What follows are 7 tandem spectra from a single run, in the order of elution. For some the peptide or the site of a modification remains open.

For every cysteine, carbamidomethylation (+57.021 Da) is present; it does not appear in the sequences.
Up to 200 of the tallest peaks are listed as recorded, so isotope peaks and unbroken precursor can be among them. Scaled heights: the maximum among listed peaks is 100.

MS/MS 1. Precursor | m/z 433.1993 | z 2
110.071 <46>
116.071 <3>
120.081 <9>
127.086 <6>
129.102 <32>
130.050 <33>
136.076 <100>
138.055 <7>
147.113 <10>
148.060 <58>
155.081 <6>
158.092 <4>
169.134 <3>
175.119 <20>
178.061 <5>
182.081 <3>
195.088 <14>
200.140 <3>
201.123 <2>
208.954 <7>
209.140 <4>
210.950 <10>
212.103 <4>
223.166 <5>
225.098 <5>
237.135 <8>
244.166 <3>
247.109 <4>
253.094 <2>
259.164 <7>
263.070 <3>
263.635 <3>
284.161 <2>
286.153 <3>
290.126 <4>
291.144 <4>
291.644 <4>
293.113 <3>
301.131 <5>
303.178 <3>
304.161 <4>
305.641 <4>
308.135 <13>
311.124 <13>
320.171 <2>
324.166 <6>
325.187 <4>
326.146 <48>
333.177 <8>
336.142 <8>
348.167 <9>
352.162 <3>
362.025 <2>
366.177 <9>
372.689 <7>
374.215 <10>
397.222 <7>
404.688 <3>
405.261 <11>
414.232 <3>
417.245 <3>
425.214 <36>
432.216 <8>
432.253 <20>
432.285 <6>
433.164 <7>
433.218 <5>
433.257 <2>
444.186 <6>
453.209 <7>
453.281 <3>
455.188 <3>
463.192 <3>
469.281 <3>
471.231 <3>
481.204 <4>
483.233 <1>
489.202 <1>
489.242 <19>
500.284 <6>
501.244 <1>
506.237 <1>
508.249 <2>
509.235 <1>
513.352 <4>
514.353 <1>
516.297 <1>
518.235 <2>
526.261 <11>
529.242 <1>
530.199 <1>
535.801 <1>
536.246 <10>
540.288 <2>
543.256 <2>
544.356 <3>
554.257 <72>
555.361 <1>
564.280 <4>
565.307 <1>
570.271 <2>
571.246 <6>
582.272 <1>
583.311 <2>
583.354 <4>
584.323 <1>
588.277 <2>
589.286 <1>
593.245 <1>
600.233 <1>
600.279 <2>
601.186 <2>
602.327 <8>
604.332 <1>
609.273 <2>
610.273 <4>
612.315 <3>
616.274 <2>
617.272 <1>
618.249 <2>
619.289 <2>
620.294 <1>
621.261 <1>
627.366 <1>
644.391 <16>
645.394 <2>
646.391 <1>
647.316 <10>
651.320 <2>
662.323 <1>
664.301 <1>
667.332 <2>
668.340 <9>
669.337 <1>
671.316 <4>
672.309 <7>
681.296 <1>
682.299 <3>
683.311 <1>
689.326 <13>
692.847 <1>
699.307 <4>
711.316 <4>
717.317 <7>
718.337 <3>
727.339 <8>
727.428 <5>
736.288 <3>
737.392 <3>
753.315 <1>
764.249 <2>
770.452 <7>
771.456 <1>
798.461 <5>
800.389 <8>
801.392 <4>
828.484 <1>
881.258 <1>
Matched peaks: y1 +R at 175.119 | y3 +AG at 303.178 | y4 +A at 374.215 | y5 +D at 489.242 | y6 +I at 602.327 | b2 +M[Oxidation]D at 263.070 | y1-NH3 at 158.092 | y3-NH3 at 286.153 | y5-H2O at 471.231
First choice: M[Oxidation]DIDAAGR picked at isotope +1
Estimated probability: 0.80
Alternatives: another sequence or form 0.20

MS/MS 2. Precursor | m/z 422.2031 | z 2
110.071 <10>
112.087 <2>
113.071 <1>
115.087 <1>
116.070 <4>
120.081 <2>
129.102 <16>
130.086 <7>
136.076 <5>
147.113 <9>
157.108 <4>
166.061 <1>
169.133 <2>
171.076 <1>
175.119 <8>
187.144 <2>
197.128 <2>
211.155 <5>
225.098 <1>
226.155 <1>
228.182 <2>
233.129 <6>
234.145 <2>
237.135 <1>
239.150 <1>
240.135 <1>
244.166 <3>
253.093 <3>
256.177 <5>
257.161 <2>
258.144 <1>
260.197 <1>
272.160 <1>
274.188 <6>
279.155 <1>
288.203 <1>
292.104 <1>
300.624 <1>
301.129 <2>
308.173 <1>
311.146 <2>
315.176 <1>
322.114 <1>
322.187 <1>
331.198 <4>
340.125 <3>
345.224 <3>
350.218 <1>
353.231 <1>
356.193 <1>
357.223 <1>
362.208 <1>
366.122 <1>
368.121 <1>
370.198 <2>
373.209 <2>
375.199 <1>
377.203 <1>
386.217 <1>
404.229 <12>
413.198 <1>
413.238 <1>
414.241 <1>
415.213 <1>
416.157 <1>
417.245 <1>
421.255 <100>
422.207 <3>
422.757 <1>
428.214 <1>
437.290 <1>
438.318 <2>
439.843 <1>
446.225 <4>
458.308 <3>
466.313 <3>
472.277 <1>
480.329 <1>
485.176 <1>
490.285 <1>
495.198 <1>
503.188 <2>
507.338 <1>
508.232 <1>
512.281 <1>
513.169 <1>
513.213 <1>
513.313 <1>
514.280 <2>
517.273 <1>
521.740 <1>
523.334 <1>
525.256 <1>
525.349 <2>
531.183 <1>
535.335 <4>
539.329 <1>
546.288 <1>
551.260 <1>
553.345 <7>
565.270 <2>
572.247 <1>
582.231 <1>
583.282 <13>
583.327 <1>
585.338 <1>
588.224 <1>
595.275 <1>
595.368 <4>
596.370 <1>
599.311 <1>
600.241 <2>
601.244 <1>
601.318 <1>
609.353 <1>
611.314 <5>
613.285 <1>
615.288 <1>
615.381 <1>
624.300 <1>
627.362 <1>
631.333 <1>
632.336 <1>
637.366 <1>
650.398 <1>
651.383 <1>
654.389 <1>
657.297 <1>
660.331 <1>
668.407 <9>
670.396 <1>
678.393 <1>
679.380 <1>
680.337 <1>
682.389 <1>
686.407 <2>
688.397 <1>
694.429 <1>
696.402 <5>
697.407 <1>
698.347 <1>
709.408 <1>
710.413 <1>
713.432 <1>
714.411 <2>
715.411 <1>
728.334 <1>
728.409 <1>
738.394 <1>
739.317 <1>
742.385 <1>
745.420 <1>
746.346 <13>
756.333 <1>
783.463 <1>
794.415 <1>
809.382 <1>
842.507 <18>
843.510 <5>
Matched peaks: y1 +K at 147.113 | y2 +P at 244.166 | y3 +S at 331.198 | y4 +D at 446.225 | y5 +H at 583.282 | y6 +Y at 746.346 | b4 at 513.213 | b5 +S at 600.241 | b5^2 at 300.624 | y1-H2O at 129.102 | y1-NH3 at 130.086 | y2-H2O at 226.155 | y4-H2O at 428.214 | y5-H2O at 565.270 | y6-H2O at 728.334 | b4-H2O at 495.198 | b5-H2O at 582.231 | a2 at 233.129 | a5 at 572.247 | parent-H2O^2 at 413.198 | int HDS-H2O at 322.114 | int HDS at 340.125 | int YHD at 416.157 | int YHDS at 503.188 | Imm-H at 110.071 | Imm-Y at 136.076 | b5 13C at 601.244
First choice: PYHDSPK
Estimated probability: 0.99
Alternatives: none in contention
Precursor error: -0.7 ppm
Intensity explained: 26%

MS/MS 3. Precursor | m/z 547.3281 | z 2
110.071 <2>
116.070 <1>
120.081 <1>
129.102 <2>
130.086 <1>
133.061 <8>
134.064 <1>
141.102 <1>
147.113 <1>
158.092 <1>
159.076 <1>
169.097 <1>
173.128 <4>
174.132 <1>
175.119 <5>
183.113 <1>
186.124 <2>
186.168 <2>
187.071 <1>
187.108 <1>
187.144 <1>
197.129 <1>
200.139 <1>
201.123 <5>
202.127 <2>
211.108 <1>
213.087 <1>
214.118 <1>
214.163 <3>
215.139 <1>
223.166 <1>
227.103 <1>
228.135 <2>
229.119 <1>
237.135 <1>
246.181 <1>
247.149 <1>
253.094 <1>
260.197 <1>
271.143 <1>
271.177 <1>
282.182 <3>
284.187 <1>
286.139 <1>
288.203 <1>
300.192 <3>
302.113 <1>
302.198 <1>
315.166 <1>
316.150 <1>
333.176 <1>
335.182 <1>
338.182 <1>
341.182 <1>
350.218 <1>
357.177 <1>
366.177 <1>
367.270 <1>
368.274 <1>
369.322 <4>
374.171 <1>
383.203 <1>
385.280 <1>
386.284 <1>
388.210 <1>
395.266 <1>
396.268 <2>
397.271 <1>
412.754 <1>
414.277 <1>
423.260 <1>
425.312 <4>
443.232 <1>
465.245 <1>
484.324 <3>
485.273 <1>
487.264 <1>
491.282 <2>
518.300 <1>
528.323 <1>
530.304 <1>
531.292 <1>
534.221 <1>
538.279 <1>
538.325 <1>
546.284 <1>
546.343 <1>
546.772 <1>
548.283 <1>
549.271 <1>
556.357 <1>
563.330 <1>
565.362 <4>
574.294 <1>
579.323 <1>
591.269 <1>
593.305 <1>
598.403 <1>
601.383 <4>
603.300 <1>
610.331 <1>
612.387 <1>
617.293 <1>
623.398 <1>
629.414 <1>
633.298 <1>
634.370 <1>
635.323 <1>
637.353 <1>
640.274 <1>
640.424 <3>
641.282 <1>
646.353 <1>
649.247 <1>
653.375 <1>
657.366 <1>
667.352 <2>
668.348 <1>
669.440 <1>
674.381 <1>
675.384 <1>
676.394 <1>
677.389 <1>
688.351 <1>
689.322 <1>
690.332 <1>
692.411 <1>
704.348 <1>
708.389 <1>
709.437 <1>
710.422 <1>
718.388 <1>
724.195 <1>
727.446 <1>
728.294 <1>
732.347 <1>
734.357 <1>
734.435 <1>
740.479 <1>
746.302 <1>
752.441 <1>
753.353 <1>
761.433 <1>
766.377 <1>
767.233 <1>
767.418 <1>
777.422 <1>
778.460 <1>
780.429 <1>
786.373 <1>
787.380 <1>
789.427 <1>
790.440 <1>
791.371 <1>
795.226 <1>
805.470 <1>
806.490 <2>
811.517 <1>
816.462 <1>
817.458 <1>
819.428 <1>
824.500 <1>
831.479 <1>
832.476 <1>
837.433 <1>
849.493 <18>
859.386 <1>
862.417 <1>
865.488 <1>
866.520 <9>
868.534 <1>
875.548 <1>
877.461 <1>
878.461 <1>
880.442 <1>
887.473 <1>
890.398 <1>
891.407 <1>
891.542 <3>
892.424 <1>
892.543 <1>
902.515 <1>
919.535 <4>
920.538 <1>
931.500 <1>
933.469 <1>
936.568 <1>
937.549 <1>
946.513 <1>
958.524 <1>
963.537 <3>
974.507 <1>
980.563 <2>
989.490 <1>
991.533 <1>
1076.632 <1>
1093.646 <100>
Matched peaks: y1 +R at 175.119 | y2 +L at 288.203 | y4 +PV at 484.324 | y5 +R at 640.424 | y7 +PE at 866.520 | y8 +N at 980.563 | b2 +LN at 228.135 | b5 +PER at 610.331 | b8 +PVL at 919.535 | y1-NH3 at 158.092 | y2-NH3 at 271.177 | y5-NH3 at 623.398 | y6-NH3 at 752.441 | y7-NH3 at 849.493 | y8-NH3 at 963.537 | b2-NH3 at 211.108 | b5-NH3 at 593.305 | b7-NH3 at 789.427 | b8-NH3 at 902.515 | a2 at 200.139 | a8 at 891.542 | parent-H2O^2 at 538.325 | parent at 1093.646 | int PER at 383.203 | int PERPV at 579.323 | int PERPVL at 692.411 | a8 13C at 892.543 | b8 13C at 920.538
First choice: LNPERPVLR
Estimated probability: 0.99
Alternatives: none in contention
Precursor error: +1.2 ppm
Intensity explained: 58%

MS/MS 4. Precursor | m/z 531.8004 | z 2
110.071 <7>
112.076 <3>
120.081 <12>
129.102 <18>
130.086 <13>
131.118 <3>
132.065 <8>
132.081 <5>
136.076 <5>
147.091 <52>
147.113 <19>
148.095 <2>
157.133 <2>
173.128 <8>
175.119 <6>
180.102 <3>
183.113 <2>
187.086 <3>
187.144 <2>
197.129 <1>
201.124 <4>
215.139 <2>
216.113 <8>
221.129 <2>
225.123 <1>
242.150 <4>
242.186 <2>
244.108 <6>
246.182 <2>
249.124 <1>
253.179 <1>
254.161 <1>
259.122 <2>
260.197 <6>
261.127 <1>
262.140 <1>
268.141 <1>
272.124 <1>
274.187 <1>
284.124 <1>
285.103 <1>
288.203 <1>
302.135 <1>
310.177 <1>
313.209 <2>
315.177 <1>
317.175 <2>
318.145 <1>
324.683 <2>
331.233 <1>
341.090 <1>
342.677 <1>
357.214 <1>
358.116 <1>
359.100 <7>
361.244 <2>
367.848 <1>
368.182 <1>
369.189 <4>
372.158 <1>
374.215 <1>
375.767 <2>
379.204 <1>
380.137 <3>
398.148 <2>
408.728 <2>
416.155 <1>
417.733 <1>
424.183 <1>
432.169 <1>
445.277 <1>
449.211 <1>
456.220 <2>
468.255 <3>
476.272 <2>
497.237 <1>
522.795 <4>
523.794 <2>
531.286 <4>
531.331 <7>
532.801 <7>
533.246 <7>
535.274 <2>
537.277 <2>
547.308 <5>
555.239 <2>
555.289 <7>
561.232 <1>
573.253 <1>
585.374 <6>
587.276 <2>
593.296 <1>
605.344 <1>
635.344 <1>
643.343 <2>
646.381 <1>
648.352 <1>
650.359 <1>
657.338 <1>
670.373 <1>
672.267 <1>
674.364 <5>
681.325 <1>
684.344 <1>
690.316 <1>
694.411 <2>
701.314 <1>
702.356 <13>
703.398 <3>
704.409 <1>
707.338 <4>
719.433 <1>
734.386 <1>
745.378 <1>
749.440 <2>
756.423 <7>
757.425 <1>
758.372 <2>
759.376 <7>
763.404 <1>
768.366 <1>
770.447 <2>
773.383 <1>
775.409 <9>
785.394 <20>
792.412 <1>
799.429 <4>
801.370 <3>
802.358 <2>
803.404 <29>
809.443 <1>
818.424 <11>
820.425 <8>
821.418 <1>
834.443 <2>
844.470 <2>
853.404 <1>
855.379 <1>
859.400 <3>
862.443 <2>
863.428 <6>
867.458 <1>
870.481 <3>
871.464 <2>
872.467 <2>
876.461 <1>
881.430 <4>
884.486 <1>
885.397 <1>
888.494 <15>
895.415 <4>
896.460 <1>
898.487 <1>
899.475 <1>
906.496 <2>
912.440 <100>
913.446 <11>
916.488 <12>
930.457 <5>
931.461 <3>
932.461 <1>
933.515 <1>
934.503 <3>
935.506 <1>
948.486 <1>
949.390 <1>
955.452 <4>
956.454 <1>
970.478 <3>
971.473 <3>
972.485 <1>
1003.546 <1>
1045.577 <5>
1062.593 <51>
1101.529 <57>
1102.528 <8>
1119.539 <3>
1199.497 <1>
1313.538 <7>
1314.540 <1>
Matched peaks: y1 +K at 147.113 | y2 +L at 260.197 | y3 +T at 361.244 | y6 +VSF at 694.411 | y7 +D at 809.443 | y8 +P at 906.496 | b2 +RP at 254.161 | b3 +D at 369.189 | b4 +V at 468.255 | b5 +S at 555.289 | b6 +F at 702.356 | b7 +T at 803.404 | b8 +L at 916.488 | y1-H2O at 129.102 | y1-NH3 at 130.086 | y2-H2O at 242.186 | y7-NH3 at 792.412 | b5-H2O at 537.277 | b6-H2O at 684.344 | b6-H2O^2 at 342.677 | b7-H2O at 785.394 | b8-H2O at 898.487 | a6 at 674.364 | a7 at 775.409 | a8 at 888.494 | parent-H2O^2 at 522.795 | parent at 1062.593 | int DVS-H2O at 284.124 | int DVS at 302.135 | Imm-F at 120.081
First choice: RPDVSFTLK
Estimated probability: 0.99
Alternatives: none in contention
Precursor error: -0.7 ppm
Intensity explained: 31%

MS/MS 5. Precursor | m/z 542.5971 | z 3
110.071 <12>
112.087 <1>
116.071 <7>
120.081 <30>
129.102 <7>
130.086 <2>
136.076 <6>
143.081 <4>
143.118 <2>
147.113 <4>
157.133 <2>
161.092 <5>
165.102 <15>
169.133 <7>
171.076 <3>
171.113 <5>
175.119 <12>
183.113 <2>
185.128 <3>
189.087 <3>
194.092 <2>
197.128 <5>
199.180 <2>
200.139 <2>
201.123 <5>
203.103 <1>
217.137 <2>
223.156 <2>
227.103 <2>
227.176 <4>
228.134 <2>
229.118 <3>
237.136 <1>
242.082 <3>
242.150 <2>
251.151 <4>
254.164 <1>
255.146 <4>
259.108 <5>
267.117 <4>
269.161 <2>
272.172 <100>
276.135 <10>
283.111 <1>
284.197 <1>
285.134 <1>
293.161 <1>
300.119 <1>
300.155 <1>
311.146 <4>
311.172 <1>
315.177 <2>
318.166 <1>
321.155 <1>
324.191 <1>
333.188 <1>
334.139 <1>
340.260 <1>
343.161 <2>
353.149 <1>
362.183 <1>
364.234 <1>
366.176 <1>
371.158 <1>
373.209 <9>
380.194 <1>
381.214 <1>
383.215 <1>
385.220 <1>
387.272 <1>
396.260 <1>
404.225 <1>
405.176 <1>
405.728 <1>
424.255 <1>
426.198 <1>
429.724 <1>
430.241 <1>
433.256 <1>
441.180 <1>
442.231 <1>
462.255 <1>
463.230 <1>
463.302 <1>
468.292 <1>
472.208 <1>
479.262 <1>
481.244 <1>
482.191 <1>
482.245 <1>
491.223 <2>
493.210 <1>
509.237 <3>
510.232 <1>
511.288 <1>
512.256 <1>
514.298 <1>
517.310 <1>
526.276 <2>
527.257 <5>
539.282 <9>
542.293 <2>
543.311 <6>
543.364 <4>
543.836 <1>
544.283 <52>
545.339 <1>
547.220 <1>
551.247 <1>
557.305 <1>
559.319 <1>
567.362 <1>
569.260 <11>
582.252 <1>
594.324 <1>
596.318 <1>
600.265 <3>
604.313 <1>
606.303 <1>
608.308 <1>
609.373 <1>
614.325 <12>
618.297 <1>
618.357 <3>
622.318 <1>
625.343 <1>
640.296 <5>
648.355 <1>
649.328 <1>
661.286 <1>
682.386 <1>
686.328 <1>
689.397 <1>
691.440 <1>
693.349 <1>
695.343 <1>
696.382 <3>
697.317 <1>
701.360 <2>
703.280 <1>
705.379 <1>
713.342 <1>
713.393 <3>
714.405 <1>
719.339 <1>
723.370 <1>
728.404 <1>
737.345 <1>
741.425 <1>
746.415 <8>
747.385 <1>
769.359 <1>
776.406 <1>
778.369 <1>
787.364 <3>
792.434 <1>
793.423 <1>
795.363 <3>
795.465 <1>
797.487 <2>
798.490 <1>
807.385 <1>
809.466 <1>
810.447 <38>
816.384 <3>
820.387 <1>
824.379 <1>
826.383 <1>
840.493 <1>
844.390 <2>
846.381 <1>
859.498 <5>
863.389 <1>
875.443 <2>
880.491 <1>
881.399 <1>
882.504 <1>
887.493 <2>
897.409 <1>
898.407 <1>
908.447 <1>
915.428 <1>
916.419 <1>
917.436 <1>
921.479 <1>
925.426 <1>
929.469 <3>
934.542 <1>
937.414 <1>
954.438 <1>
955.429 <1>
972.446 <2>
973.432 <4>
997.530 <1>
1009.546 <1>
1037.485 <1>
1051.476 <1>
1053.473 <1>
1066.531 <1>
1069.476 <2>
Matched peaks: y1 +R at 175.119 | y2 +P at 272.172 | y5 +LGD at 557.305 | y6 +G at 614.325 | y7 +S at 701.360 | y8 +D at 816.384 | y9 +L at 929.469 | y10 +H at 1066.531 | b2 +ST at 189.087 | b6 at 697.317 | b8 +LD at 925.426 | b10 +SG at 1069.476 | y2-NH3 at 255.146 | y6-H2O at 596.318 | b2-H2O at 171.076 | b3-H2O at 300.119 | b10-H2O at 1051.476 | a2 at 161.092 | int GLG at 228.134 | int GLGD at 343.161 | int ELH-H2O at 362.183 | int LHL at 364.234 | int HLD at 366.176 | int ELH at 380.194 | int LHLD at 479.262 | int EELH at 509.237 | Imm-H at 110.071 | Imm-R-NH3 at 112.087
First choice: STEELHLDSGLGDPR
Estimated probability: 0.99
Alternatives: none in contention
Precursor error: +0.1 ppm
Intensity explained: 29%

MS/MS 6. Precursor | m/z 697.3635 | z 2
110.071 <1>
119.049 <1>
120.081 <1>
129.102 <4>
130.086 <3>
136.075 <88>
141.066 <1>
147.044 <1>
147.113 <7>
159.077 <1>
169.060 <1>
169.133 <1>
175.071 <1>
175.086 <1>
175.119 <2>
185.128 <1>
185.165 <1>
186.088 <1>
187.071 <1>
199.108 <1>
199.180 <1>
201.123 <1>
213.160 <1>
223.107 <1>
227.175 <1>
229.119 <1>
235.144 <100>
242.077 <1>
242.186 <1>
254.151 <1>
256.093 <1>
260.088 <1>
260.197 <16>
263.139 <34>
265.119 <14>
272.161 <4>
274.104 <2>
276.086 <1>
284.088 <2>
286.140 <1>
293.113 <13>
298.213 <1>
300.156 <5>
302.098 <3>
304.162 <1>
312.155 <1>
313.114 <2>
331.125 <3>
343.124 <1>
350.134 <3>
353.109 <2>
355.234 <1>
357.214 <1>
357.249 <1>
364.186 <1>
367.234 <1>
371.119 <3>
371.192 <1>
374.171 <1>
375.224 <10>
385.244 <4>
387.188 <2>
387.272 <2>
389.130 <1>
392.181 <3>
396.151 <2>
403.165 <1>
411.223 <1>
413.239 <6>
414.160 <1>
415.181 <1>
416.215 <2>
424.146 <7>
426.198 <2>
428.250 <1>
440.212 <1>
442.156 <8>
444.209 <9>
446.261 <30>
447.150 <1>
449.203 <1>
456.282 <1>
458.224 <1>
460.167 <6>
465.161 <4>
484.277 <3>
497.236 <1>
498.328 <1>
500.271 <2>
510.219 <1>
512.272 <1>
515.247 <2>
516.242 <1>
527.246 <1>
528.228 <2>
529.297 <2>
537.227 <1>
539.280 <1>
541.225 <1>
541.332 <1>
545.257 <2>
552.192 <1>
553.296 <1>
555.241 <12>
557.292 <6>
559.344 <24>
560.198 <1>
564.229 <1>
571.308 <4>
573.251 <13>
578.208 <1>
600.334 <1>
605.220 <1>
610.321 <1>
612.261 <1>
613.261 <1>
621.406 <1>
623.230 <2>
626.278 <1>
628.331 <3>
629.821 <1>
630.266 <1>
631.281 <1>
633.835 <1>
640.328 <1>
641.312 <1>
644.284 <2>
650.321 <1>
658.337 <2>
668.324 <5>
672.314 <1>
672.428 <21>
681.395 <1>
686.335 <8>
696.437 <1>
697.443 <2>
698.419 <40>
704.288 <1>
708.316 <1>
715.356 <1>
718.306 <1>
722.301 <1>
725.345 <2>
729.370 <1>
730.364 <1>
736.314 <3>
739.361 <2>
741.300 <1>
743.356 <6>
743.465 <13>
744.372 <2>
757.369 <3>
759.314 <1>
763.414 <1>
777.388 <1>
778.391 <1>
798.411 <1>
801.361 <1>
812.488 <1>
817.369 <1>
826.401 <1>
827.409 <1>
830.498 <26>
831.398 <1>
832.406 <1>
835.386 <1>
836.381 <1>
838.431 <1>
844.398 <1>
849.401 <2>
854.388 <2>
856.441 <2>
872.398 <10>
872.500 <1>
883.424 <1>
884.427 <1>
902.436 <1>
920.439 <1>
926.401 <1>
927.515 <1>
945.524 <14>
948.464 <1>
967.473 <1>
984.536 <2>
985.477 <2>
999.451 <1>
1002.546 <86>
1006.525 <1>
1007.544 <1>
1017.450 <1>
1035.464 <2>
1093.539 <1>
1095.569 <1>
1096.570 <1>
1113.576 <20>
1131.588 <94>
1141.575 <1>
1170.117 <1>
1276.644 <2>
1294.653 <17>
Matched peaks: y1 +K at 147.113 | y2 +I at 260.197 | y3 +D at 375.224 | y4 +A at 446.261 | y5 +I at 559.344 | y6 +L at 672.428 | y7 +A at 743.465 | y8 +S at 830.498 | y9 +D at 945.524 | y10 +G at 1002.546 | y11 +E at 1131.588 | y12 +Y at 1294.653 | b2 +VY at 263.139 | b3 +E at 392.181 | b4 +G at 449.203 | b5 +D at 564.229 | b7 +SA at 722.301 | b8 +L at 835.386 | b9 +I at 948.464 | y1-H2O at 129.102 | y1-NH3 at 130.086 | y2-H2O at 242.186 | y3-H2O at 357.214 | y4-H2O at 428.250 | y5-H2O at 541.332 | y8-H2O at 812.488 | y9-H2O at 927.515 | y10-H2O at 984.536 | y11-H2O at 1113.576 | y11-H2O^2 at 557.292 | y12-H2O at 1276.644 | b3-H2O at 374.171 | b7-H2O at 704.288 | b8-H2O at 817.369 | a2 at 235.144 | a3 at 364.186 | int SA-H2O at 141.066 | int SA at 159.077 | int EG-H2O at 169.060 | int AL at 185.128 | int EG at 187.071 | int LI-CO at 199.180 | int DI-CO at 201.123 | int LI at 227.175 | int DI at 229.119 | int GDS-H2O at 242.077 | int SAL-H2O at 254.151 | int DSA-H2O at 256.093 | int GDS at 260.088 | int YE-CO at 265.119 | int SAL at 272.161 | int DSA at 274.104 | int EGD-H2O at 284.088 | int YE at 293.113 | int ALI at 298.213 | int IAD at 300.156 | int EGD at 302.098 | int GDSA at 331.125 | int YEG at 350.134 | int SALI at 385.244 | int DSAL at 387.188 | int EGDS at 389.130 | int LIAD at 413.239 | int YEGD at 465.161 | Imm-Y at 136.075
First choice: VYEGDSALIADIK
Estimated probability: 0.99
Alternatives: none in contention
Precursor error: -0.9 ppm
Intensity explained: 74%

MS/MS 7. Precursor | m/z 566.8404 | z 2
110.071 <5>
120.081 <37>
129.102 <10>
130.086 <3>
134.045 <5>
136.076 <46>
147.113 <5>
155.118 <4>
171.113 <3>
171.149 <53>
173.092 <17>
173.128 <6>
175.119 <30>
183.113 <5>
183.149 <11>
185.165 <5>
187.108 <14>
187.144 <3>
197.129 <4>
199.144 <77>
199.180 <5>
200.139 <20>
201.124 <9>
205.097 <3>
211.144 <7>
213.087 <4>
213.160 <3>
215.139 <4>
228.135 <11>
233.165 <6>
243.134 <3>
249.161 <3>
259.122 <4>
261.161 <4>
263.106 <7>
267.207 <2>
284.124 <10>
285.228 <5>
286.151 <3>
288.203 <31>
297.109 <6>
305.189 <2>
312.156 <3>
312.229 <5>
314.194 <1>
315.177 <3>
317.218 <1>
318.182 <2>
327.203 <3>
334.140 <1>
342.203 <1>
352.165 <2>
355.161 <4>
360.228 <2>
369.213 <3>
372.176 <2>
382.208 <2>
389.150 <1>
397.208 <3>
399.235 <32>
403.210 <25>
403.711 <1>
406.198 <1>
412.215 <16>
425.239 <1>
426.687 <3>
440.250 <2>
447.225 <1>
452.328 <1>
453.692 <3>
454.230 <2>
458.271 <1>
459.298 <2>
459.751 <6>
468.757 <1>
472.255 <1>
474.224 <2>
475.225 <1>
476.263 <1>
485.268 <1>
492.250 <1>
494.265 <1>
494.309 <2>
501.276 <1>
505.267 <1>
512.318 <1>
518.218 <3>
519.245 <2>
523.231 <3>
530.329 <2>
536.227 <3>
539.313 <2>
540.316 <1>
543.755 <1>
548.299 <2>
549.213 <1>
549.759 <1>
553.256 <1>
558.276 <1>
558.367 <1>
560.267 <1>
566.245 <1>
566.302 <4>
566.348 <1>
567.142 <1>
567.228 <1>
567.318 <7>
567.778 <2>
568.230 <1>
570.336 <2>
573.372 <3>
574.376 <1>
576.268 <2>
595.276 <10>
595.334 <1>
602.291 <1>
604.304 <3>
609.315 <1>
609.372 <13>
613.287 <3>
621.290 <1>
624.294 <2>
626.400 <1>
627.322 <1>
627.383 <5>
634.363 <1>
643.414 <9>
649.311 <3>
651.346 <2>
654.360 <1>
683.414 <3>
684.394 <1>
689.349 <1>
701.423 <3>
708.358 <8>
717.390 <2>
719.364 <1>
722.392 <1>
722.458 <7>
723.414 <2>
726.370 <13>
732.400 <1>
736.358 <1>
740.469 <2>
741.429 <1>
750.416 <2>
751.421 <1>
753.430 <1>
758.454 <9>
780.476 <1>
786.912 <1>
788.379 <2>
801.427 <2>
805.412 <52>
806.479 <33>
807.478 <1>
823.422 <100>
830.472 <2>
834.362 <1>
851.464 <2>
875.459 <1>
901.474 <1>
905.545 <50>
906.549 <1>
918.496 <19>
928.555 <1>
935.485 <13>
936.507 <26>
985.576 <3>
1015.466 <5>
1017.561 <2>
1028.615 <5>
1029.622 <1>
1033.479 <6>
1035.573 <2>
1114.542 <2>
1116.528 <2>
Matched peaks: y1 +R at 175.119 | y2 +L at 288.203 | y4 +EL at 530.329 | y5 +L at 643.414 | y6 +Y at 806.479 | y7 +V at 905.545 | b2 +NI at 228.135 | b3 +V at 327.203 | b6 +YLE at 732.400 | y4-H2O at 512.318 | b4-H2O at 472.255 | a2 at 200.139 | int YLE at 406.198 | int VYLE at 505.267 | Imm-Y at 136.076 | y6 13C at 807.478 | y7 13C at 906.549
First choice: NIVYLELLR
Estimated probability: 0.98
Alternatives: none in contention
Precursor error: +0.9 ppm
Intensity explained: 21%

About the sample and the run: Sonication lysis, ultracentrifugation into soluble and membrane fractions, RapiGest, reduction/alkylation, Trypsin/LysC digestion, C18 stage tip; nanoLC C18 150 min gradient on Orbitrap Exploris 480, DDA top10 HCD. Digestion: trypsin. Analysis was carried out on Orbitrap Exploris 480.